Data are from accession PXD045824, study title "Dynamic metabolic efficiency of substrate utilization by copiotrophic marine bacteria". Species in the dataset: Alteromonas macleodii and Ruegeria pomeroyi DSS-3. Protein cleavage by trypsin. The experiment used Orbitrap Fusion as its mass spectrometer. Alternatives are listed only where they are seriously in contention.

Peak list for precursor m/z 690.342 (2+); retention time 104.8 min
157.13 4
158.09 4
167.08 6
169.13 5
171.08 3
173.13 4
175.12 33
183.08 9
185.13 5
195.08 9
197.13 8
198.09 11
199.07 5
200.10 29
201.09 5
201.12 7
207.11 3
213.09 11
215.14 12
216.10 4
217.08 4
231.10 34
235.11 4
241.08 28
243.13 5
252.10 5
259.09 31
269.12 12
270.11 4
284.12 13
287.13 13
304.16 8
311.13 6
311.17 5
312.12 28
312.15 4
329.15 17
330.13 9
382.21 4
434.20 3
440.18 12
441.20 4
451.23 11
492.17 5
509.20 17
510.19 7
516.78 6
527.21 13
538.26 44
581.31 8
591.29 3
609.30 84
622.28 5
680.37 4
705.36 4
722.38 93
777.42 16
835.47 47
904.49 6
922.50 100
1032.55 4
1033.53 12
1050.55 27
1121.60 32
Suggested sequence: EEAQSLLASFER [99%]
PTMs: none; Chemical formula: C59H94N16O22; Theoretical neutral mass: 1378.6729 Da; Share of listed intensity explained: 82%; Backbone bonds with an ion: 10 of 11; From protein: ATP synthase subunit b (atpF, Q5LNH2); Observed mass: 1378.669 Da; Order not shown by the fragments: none
Assigned peaks: 157.13 -> int LA-CO; 158.09 -> y1-NH3; 173.13 -> int SL-CO; 175.12 -> y1; 183.08 -> int EA-H2O; 185.13 -> int LA; 198.09 -> int QS-H2O; 200.10 -> int AQ; 201.09 -> int EA; 201.12 -> int SL; 207.11 -> int SF-CO; 216.10 -> int QS; 231.10 -> a2; 235.11 -> int SF; 241.08 -> b2-H2O; 259.09 -> b2; 287.13 -> y2-NH3; 304.16 -> y2; 311.13 -> int EAQ-H2O; 312.12 -> b3-H2O; 329.15 -> int EAQ; 330.13 -> b3; 434.20 -> y3-NH3; 440.18 -> b4-H2O; 451.23 -> y3; 516.78 -> y9-H2O(2+); 527.21 -> b5-H2O; 538.26 -> y4; 591.29 -> y5-H2O; 609.30 -> y5; 705.36 -> y6-NH3; 722.38 -> y6; 835.47 -> y7; 904.49 -> y8-H2O; 922.50 -> y8; 1032.55 -> y9-H2O; 1033.53 -> y9-NH3; 1050.55 -> y9; 1121.60 -> y10